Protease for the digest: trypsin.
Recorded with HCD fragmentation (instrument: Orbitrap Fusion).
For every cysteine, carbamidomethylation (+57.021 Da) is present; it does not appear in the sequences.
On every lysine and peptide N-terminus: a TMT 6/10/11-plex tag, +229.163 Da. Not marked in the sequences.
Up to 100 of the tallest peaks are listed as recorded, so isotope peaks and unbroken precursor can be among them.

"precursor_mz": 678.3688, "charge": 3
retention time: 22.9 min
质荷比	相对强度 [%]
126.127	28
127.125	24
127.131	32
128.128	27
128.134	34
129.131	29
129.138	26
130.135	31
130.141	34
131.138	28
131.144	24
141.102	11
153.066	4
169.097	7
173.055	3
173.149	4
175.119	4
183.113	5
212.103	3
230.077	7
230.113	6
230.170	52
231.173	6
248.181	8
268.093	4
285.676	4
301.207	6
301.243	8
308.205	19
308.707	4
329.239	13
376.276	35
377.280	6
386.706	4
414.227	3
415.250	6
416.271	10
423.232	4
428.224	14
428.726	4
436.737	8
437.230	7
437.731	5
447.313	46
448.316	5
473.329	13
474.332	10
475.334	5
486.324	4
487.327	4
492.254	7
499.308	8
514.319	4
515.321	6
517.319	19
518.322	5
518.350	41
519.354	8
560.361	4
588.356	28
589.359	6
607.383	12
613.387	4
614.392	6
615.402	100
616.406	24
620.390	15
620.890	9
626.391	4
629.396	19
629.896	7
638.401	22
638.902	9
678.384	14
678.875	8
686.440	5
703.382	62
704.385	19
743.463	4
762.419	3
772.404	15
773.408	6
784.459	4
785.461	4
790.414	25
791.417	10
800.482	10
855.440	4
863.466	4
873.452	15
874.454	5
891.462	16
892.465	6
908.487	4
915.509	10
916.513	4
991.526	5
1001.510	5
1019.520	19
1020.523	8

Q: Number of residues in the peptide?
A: 17 amino acid residues.

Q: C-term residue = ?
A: The residue is lysine (K).

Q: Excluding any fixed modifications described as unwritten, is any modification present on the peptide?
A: Nope.

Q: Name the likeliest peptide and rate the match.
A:
1. VSTADSTQVDGGAPAAK (near certain)

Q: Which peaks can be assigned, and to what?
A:
m/z 376.276: y1
m/z 447.313: y2
m/z 518.350: y3
m/z 615.402: y4
m/z 308.205: y4++
m/z 686.440: y5
m/z 743.463: y6
m/z 800.482: y7
m/z 915.509: y8
m/z 329.239: b1
m/z 416.271: b2
m/z 517.319: b3
m/z 588.356: b4
m/z 703.382: b5
m/z 790.414: b6
m/z 891.462: b7
m/z 1019.520: b8
m/z 499.308: b3-H2O
m/z 772.404: b6-H2O
m/z 873.452: b7-H2O
m/z 1001.510: b8-H2O
m/z 301.243: a1
m/z 560.361: a4
m/z 762.419: a6
m/z 863.466: a7
m/z 991.526: a8
m/z 141.102: int(AP-CO)
m/z 169.097: int(AP)
m/z 173.055: int(DG)
m/z 212.103: int(TQ-H2O)
m/z 230.077: int(DGG)
m/z 230.113: int(TQ)
m/z 230.170: cleaved tag
m/z 126.127: reporter ion
m/z 127.125: reporter ion
m/z 127.131: reporter ion
m/z 128.128: reporter ion
m/z 128.134: reporter ion
m/z 129.131: reporter ion
m/z 129.138: reporter ion
m/z 130.135: reporter ion
m/z 130.141: reporter ion
m/z 131.138: reporter ion
m/z 131.144: reporter ion
m/z 231.173: cleaved tag isotope
m/z 308.707: y4++ isotope
m/z 377.280: y1 isotope
m/z 448.316: y2 isotope
m/z 518.322: b3 isotope
m/z 519.354: y3 isotope
m/z 589.359: b4 isotope
m/z 616.406: y4 isotope
m/z 704.385: b5 isotope
m/z 773.408: b6-H2O isotope
m/z 791.417: b6 isotope
m/z 874.454: b7-H2O isotope
m/z 892.465: b7 isotope
m/z 916.513: y8 isotope
m/z 1020.523: b8 isotope

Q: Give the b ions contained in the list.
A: b1, b2, b3, b4, b5, b6, b7 and b8.

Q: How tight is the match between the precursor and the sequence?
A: With a calculated m/z of 678.3687, the error comes to +0.2 ppm.